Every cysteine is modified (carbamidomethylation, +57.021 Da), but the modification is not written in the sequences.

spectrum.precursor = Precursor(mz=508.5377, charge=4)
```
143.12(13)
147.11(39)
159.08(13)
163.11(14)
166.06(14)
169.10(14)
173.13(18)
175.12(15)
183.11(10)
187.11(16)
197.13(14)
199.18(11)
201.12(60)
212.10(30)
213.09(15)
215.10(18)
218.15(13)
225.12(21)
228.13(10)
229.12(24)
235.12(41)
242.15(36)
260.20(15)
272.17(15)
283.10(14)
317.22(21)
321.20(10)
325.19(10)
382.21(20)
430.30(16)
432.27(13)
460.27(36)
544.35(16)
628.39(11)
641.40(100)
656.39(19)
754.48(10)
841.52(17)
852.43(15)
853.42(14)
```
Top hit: LQPHSN[+0.9840]GKVDLSLPNIGIK (confident, 98%)
Mass error: +2.8 ppm
Backbone bonds with an ion: 9 of 18
Measured neutral mass: 2030.122 Da
Residues whose order the peaks leave open: L1-Q2, P3-L11
Fragment assignments: y6 641.40, y1 147.11, b2 242.15, y3 317.22, b2-NH3 225.12, int PNIG 382.21, y8 841.52, y4 430.30, y5 544.35, y2 260.20, y6++ 321.20, y7 754.48, int LPN 325.19

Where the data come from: Organism of origin: Homo sapiens. Recorded for this sample: material: cell line; strain: JHOS2. The protease used was trypsin. The method of fragmentation was HCD.